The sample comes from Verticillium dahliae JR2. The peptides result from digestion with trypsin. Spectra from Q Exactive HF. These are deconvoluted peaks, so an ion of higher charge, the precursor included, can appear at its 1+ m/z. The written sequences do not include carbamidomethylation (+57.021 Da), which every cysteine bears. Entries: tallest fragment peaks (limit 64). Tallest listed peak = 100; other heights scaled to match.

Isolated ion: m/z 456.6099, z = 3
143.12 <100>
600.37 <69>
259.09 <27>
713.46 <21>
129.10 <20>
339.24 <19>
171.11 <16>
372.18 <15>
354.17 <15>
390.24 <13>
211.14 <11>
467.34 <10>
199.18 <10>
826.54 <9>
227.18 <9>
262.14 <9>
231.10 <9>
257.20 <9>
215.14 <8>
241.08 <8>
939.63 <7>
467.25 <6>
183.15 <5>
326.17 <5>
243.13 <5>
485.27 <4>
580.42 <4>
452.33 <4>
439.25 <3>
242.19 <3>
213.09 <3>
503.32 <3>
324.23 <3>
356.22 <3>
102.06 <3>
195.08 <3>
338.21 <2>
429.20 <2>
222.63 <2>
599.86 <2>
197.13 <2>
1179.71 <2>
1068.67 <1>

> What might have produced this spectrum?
{"GIEEILLPLKKD": 0.99}

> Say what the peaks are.
102.06 = immonium E, 143.12 = a2, 171.11 = b2, 183.15 = int. LP-CO, 199.18 = int. IL-CO, 211.14 = int. LP, 215.14 = int. IE-CO, 227.18 = int. IL, 231.10 = int. EE-CO, 241.08 = int. EE-H2O, 242.19 = int. LK, 243.13 = int. IE, 257.20 = int. KK, 259.09 = int. EE, 262.14 = y2, 324.23 = int. LLP, 338.21 = int. EIL-H2O, 339.24 = int. PLK, 354.17 = int. IEE-H2O, 356.22 = int. EIL, 372.18 = int. IEE, 390.24 = y3, 429.20 = b4, 452.33 = int. LPLK, 467.34 = int. PLKK, 485.27 = int. IEEI, 503.32 = y4, 600.37 = y5, 713.46 = y6, 826.54 = y7, 939.63 = y8, 1068.67 = y9

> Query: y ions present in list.
y2, y3, y4, y5, y6, y7, y8 and y9.

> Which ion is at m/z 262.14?
The ion y2 gives the peak at m/z 262.14; it corresponds to the last 2 residues (KD), charge 1+.

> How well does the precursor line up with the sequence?
From the calculated m/z, 456.6097, an error of +0.5 ppm follows.